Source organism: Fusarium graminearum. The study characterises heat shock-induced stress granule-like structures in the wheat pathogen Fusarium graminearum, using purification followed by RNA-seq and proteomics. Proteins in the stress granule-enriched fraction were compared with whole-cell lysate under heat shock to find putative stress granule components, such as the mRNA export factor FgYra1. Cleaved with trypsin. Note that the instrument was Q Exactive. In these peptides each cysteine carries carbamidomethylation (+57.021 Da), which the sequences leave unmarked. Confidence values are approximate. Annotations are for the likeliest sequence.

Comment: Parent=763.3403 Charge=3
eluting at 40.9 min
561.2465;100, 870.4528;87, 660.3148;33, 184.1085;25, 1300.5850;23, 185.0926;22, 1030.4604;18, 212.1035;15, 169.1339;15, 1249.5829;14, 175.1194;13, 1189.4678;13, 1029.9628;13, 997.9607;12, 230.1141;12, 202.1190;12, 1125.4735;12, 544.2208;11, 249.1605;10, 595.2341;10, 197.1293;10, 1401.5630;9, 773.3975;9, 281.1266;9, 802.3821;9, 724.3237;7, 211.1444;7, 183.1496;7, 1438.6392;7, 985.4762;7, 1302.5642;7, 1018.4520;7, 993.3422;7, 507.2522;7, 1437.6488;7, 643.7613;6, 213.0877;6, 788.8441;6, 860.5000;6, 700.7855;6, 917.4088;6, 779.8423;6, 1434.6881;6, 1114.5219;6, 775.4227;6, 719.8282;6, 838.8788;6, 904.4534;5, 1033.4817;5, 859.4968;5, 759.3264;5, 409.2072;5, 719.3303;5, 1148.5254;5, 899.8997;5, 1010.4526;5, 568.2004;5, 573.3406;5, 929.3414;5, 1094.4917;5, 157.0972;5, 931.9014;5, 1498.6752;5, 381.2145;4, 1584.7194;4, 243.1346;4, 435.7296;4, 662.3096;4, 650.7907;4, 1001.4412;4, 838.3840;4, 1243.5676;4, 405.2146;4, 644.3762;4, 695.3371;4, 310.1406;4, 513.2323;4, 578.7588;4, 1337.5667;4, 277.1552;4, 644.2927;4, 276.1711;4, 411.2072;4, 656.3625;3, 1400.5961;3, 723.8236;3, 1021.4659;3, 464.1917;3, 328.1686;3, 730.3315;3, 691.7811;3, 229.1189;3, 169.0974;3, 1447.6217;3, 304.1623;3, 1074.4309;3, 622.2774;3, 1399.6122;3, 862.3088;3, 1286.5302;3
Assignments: 175.12 -> y1 +R, 304.16 -> y2 +E, 464.19 -> y3 +C, 561.25 -> y4 +P, 281.13 -> y4++, 660.31 -> y5 +V, 773.40 -> y6 +I, 870.45 -> y7 +P, 435.73 -> y7++, 985.48 -> y8 +D, 1114.52 -> y9 +E, 1243.57 -> y10 +E, 1300.59 -> y11 +G, 650.79 -> y11++, 1437.65 -> y12 +H, 719.33 -> y12++, 1584.72 -> y13 +F, 931.90 -> y15++ +MM(ox), 1029.96 -> y17++ +PV, 230.11 -> b2 +QT, 544.22 -> y4-NH3, 899.90 -> y15-CH4SO++, 997.96 -> y17-CH4SO++, 212.10 -> b2-H2O, 213.09 -> b2-NH3, 310.14 -> b3-NH3, 409.21 -> b4-NH3, 1286.53 -> b11-NH3, 643.76 -> b11-NH3++, 1401.56 -> b12-NH3, 700.79 -> b12-H2O++, 202.12 -> a2, 169.13 -> int PV-CO, 183.15 -> int PI-CO, 197.13 -> int PV, 211.14 -> int PI, 328.17 -> int PVM, 622.28 -> int PVMM(ox)F, 719.83 -> y12++ M+1, 1030.46 -> y17++ M+1
Plausible peptides:
  QTPVMM(ox)FHGEEDPIVPCER	0.50
  QTPVM(ox)MFHGEEDPIVPCER	0.45
Positional isomers that this scan does not fully resolve.
Protein: Acyl-protein thioesterase 1 (FGRAMPH1_01T20223, Q4I8Q4)
Looks chimeric with: FKEVLELPASEQVEFSGHTDSAHSGSTR (4+), giving 276.17 -> b2, 405.21 -> b3, 507.25 -> y5, 802.38 -> y8, 859.50 -> b7, 917.41 -> y9, 1018.45 -> y10